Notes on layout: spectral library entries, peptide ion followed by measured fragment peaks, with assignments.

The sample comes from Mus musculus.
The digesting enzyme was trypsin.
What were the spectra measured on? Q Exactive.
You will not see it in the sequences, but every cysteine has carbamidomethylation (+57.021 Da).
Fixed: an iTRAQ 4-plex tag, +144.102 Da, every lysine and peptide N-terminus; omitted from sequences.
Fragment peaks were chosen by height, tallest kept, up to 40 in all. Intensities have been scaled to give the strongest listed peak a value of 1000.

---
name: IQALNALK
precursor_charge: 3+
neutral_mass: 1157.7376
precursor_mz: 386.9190
m_z: [120.081, 126.128, 136.076, 141.066, 145.108, 157.133, 158.092, 175.119, 179.632, 185.165, 186.087, 213.160, 228.182, 230.198, 246.157, 246.193, 254.150, 258.193, 259.152, 273.678, 274.152, 275.220, 290.212, 291.215, 301.198, 316.704, 370.221, 404.299, 429.294, 440.263, 457.289, 475.336, 491.243, 492.248, 542.380, 570.373, 572.351, 589.380, 632.398, 684.417]
RelativeIntensity: [70, 47, 166, 36, 264, 47, 90, 433, 45, 79, 32, 34, 54, 63, 87, 79, 34, 128, 45, 35, 179, 44, 91, 1000, 136, 51, 47, 370, 92, 55, 775, 125, 37, 38, 36, 113, 50, 66, 40, 95]
label: [null, null, null, null, "whole tag", null, "internal NA-CO", null, null, null, "internal NA", null, null, "a1", null, null, null, "b1", null, null, null, null, null, "y1", null, null, null, "y2", "a3", "b3-NH3", "b3", "y3", null, null, "a4", "b4", "y4-NH3", "y4", null, "b5"]
Confidence: 99%